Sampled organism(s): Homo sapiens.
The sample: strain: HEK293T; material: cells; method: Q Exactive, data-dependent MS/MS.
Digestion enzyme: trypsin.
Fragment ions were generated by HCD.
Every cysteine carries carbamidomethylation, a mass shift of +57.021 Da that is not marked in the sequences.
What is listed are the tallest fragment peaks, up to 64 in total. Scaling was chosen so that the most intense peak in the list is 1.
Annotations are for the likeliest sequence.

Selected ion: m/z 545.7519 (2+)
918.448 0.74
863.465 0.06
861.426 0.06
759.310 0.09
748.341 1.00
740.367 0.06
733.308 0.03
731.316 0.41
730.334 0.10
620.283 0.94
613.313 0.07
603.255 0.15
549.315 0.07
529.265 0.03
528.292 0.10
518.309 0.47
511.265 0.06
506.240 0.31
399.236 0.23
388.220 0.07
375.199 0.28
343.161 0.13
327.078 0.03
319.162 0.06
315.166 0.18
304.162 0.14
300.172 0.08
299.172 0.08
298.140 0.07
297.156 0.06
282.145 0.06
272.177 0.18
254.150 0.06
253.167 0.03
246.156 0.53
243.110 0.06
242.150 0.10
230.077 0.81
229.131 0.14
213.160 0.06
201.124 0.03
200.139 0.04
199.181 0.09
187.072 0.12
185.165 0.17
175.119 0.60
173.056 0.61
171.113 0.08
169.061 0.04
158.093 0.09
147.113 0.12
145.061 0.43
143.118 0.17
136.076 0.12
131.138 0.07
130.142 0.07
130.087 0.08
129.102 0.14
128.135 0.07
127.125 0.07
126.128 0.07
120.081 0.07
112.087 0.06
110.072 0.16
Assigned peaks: [(175.119, "y1 +R"), (246.156, "y2 +A"), (375.199, "y3 +E"), (506.240, "y4 +M"), (620.283, "y5 +N"), (748.341, "y6 +Q"), (861.426, "y7 +L"), (918.448, "y8 +G"), (173.056, "b1 +[Carbamyl]-E"), (230.077, "b2 +G"), (343.161, "b3 +L"), (158.093, "y1-NH3"), (229.131, "y2-NH3"), (603.255, "y5-NH3"), (730.334, "y6-H2O"), (731.316, "y6-NH3"), (145.061, "a1"), (315.166, "a3"), (143.118, "internal GL-CO"), (171.113, "internal GL"), (242.150, "internal LQ"), (243.110, "internal QN"), (299.172, "internal GLQ"), (112.087, "imm(R-NH3)")]
Proposed peptide: [Carbamyl]-EGLQNMEAR
Estimated confidence: near certain
Monoisotopic mass: 1089.4873 Da; Mass error: +1.8 ppm; Backbone bonds with an ion: 8 of 8; Source protein: Stress-induced-phosphoprotein 1 (STIP1, P31948); Residues: 110-118; Protein's organism: Homo sapiens